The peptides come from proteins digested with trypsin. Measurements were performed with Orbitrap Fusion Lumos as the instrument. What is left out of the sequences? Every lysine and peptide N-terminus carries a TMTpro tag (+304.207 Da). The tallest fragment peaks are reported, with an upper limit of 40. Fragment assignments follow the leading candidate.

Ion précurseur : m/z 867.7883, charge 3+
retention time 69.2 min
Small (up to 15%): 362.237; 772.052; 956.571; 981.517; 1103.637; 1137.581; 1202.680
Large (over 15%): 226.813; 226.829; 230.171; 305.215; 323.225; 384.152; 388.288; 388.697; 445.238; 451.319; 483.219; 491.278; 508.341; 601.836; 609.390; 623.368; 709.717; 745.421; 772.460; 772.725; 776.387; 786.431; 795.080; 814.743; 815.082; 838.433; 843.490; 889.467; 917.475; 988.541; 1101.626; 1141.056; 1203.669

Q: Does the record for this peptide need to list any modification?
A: Yes, namely deamidation on N17.

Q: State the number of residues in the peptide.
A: The peptide is 19 residues long.

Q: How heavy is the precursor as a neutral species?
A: Evaluating 3 × (m/z − 1.00728) gives 2600.343 Da.

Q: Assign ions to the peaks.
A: 451.319 y1 | 508.341 y2 | 623.368 y3 | 786.431 y4 | 917.475 y5 | 362.237 b1 | 491.278 b2 | 776.387 b5 | 889.467 b6 | 988.541 b7 | 1101.626 b8 | 1202.680 b9 | 384.152 int. PDGN | 483.219 int. PDGNV | 305.215 tag ion

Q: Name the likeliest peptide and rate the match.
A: GENGNLVITPDGNVMYN[Deamidated]GK (very high, 99%)

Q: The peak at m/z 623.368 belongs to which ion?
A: The identity of the m/z 623.368 peak is y3: the last 3 residues (NGK), charge 1+.